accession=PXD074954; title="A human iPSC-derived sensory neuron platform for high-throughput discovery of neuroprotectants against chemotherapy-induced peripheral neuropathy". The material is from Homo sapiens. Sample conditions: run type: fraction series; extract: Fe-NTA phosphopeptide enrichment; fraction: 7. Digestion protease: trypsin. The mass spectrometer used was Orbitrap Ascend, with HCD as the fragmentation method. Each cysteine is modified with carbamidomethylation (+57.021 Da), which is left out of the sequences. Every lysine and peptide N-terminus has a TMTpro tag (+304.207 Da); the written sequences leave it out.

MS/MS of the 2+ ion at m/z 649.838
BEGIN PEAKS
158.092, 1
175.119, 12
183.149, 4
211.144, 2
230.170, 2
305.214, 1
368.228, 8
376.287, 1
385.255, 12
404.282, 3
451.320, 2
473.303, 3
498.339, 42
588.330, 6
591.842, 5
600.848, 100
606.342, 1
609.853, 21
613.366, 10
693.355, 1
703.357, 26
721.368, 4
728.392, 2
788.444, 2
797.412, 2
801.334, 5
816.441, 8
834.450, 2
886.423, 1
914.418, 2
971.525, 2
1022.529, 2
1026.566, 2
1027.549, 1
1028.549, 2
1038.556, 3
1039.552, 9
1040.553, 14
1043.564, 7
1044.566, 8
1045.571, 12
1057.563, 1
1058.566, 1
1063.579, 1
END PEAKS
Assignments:
y1: 175.119
y3: 385.255
y4: 498.339
y5: 613.366
y6: 728.392
b1: 404.282
b4: 801.334
b5: 914.418
y1-NH3: 158.092
y3-NH3: 368.228
y7-H3PO4: 797.412
b2-H3PO4: 473.303
b3-H3PO4: 588.330
b4-H3PO4: 703.357
b5-H3PO4: 816.441
a1: 376.287
a5: 886.423
parent-H3PO4²⁺: 600.848
int. IP-CO: 183.149
int. IP: 211.144
intact tag: 305.214
Candidate: VS[Phospho]DDIPIR
Est. probability: 0.99
Modified residues: phosphorylation on S2
Elemental formula: C47[13C]7H93N12[15N]2O20P
Cleavages seen: 6 of 7
Source protein: NMDA receptor synaptonuclear signaling and neuronal migration factor (NSMF, Q6X4W1)
Protein positions: 208-215
Protein's organism: Homo sapiens
Measured neutral mass: 1297.661 Da